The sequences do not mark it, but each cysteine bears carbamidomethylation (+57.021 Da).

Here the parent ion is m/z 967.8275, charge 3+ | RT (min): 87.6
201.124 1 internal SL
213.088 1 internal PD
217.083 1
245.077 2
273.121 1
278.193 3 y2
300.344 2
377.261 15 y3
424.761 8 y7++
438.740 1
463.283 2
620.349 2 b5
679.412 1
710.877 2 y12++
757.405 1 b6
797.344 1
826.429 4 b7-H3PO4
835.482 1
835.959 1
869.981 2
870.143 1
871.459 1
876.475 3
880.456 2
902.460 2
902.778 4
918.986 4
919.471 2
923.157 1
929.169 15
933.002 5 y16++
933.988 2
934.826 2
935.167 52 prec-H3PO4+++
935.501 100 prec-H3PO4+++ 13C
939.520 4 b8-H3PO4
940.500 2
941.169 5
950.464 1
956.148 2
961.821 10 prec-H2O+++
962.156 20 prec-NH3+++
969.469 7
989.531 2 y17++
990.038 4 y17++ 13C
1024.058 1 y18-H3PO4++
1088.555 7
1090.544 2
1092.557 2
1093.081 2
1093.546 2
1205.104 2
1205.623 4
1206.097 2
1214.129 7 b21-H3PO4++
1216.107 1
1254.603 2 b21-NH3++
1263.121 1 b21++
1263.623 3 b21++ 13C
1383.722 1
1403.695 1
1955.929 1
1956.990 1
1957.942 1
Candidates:
#1 ELTNR[Label:13C(6)]HS[Phospho]LPFSLPSQMEPR[Label:13C(6)]PDVPR[Label:13C(6)] (highly likely)
Precursor mass error: +3.6 ppm | Explained intensity: 71% | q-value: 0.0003 | From protein: E3 ubiquitin-protein ligase CBL (CBL, P22681) | Organism: Homo sapiens | Residues whose order the peaks leave open: E1-R5, P9-L12, P13-E17, P18-D21, P23-R24

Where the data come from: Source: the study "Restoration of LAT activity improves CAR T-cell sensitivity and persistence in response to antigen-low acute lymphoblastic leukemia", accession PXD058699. The sample is from Homo sapiens. Sample conditions: strain: Jurkat (CD22BBz CAR clone) co-incubated with NALM6; material: cells; time: 15 min co-incubation; extract: phosphopeptides (TiO2 and Fe-NTA enrichment); fraction: high pH fraction 11. Proteins were digested with trypsin. Mass spectrometer: Q Exactive HF-X. Fragmentation method: HCD.